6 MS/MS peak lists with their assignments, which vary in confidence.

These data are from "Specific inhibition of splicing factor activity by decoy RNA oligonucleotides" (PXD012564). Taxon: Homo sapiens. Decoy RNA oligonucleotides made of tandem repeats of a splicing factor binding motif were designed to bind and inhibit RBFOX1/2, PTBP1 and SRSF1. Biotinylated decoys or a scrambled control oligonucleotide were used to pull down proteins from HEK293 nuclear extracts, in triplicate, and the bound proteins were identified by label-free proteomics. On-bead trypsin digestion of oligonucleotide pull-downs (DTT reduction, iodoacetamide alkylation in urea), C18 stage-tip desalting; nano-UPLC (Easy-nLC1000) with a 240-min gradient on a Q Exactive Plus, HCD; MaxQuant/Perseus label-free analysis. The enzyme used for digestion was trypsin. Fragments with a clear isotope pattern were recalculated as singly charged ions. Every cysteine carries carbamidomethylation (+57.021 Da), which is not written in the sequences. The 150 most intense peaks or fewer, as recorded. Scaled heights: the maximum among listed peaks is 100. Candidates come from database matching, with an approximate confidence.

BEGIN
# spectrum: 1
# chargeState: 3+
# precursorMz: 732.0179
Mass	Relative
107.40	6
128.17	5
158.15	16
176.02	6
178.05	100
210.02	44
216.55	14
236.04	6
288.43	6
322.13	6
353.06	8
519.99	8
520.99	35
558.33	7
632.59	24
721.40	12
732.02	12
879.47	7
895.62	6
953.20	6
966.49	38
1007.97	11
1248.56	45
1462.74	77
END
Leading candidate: CTHLLCESQVSSAYAQAIR 0.60; alternatively anything else 0.40
Interpreted peaks:
- 966.49: y9+
- 721.40: y6+
- 558.33: y5+
- 879.47: y8+

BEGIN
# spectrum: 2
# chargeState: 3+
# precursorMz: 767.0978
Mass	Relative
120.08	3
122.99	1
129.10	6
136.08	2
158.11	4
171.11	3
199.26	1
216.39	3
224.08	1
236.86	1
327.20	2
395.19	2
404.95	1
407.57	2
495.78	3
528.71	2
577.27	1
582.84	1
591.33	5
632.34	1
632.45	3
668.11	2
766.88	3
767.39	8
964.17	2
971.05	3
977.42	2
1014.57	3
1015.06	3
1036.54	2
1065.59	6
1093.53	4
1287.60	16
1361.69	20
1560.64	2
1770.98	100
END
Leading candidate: AVTSGLPGDTALLLPPSPRPSPR 0.60; alternatively anything else 0.40
Interpreted peaks:
- 1770.98: y17+
- 171.11: b2+
- 495.78: y9++
- 971.05: b20++
- 1014.57: b21++
- 1015.06: b21++ isotope

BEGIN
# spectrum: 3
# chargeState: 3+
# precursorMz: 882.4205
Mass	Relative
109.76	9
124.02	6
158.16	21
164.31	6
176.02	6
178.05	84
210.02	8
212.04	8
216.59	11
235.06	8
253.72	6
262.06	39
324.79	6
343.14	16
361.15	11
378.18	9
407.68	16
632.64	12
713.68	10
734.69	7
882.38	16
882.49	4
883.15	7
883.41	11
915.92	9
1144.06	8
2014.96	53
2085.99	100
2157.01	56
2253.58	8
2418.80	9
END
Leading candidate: CSLQAAAILDANDAHQTETSSSQVK 0.60; alternatively anything else 0.40
Interpreted peaks:
- 2085.99: y20+
- 2157.01: y21+
- 2014.96: y19+
- 343.14: b3-H2O+
- 361.15: b3+
- 915.92: y17++

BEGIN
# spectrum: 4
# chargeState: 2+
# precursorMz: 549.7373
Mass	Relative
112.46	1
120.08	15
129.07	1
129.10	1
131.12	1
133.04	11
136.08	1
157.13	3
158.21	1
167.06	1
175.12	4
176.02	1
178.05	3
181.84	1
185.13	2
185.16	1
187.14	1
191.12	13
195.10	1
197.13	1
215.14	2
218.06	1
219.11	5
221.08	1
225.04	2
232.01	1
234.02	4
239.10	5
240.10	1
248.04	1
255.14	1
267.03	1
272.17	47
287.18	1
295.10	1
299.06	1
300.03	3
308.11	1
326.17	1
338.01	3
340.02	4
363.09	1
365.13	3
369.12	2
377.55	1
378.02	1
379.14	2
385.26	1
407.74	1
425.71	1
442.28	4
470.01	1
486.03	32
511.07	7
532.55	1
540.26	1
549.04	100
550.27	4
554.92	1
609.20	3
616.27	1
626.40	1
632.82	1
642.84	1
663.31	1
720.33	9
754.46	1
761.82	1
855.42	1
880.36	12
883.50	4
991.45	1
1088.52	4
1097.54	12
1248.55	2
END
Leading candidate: AFCGFEDPR 0.99
Interpreted peaks:
- 272.17: y2+
- 120.08: Imm-F
- 191.12: a2+
- 880.36: y7+
- 133.04: Imm-C(cam)
- 720.33: y6+
- 219.11: b2+
- 175.12: y1+
- 365.13: internal FCG
- 379.14: b3+
- 218.06: internal CG
- 663.31: y5+
- 255.14: y2-NH3+
- 308.11: internal FC

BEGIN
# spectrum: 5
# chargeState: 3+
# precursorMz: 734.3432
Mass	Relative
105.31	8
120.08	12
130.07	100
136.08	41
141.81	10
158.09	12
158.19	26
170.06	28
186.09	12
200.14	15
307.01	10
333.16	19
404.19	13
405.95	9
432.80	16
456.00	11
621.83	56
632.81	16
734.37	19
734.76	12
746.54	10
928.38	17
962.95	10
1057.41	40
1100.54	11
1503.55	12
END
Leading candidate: NAFATPTISLQESCDYLDR 0.90
Interpreted peaks:
- 136.08: Imm-Y
- 1057.41: y8+
- 333.16: b3+
- 928.38: y7+
- 404.19: b4+
- 158.09: a2+
- 120.08: Imm-F
- 186.09: b2+

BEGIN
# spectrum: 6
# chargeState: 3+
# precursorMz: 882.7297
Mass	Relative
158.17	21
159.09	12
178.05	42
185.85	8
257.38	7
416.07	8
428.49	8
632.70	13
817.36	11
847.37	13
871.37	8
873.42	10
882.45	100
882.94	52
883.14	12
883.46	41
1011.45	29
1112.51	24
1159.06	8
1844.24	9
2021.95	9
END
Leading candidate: KTDNGTEAWGSSATQTFNSGACIDK 0.60; alternatively anything else 0.40
Interpreted peaks:
- 1011.45: y9+
- 1112.51: y10+
- 847.37: y8-NH3+
- 159.09: Imm-W
- 817.36: b8+